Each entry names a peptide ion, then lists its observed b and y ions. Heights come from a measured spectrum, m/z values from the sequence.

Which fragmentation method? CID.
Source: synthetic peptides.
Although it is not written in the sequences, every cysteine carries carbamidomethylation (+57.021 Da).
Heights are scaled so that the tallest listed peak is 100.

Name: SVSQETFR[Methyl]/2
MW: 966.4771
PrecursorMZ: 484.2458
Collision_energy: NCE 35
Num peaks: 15
187.1077 24 b2
189.1346 2 y1
274.1397 4 b3
336.2030 6 y2
347.6796 2 y5++
391.1956 75 y6++
402.1983 4 b4
437.2507 15 y3
440.7298 1 y7++
531.2409 6 b5
566.2933 18 y4
632.2886 2 b6
694.3519 10 y5
779.3570 1 b7
781.3839 100 y6

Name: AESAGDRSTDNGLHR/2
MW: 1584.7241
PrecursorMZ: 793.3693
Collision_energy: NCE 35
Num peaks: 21
312.1779 1 y2
482.2834 5 y4
528.2707 27 y9++
531.2045 1 b6
596.3263 100 y5
614.2949 2 y11++
649.8134 2 y12++
687.3057 5 b7
693.3295 48 y13++
706.3135 4 b14++
711.3533 5 y6
757.8508 1 y14++
774.3376 2 b8
812.4009 3 y7
875.3854 1 b9
899.4330 7 y8
990.4123 95 b10
1104.4552 4 b11
1161.4767 1 b12
1274.5608 6 b13
1411.6196 15 b14

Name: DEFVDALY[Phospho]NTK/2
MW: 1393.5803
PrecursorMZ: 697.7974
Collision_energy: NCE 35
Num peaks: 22
245.0768 13 b2
248.1605 2 y2
359.6622 4 y5++
362.2034 9 y3
392.1452 48 b3
452.6942 1 y7++
491.2137 30 b4
502.2285 5 y8++
575.7626 37 y9++
605.2331 43 y4
606.2406 16 b5
640.2839 6 y10++
677.2777 17 b6
718.3171 24 y5
789.3542 30 y6
790.3618 42 b7
904.3812 100 y7
1003.4496 35 y8
1033.3915 7 b8
1147.4343 2 b9
1150.5181 19 y9
1248.4821 7 b10

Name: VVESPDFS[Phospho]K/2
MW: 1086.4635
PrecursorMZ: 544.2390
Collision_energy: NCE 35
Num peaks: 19
199.1441 55 b2
288.6069 4 y4++
314.1112 3 y2
328.1867 20 b3
337.1333 4 y5++
380.6493 2 y6++
415.2187 22 b4
445.1706 15 y7++
461.1796 8 y3
494.7048 91 y8++
512.2715 22 b5
576.2065 2 y4
627.2985 6 b6
673.2593 27 y5
760.2913 49 y6
774.3668 4 b7
889.3339 100 y7
941.3652 2 b8
988.4023 5 y8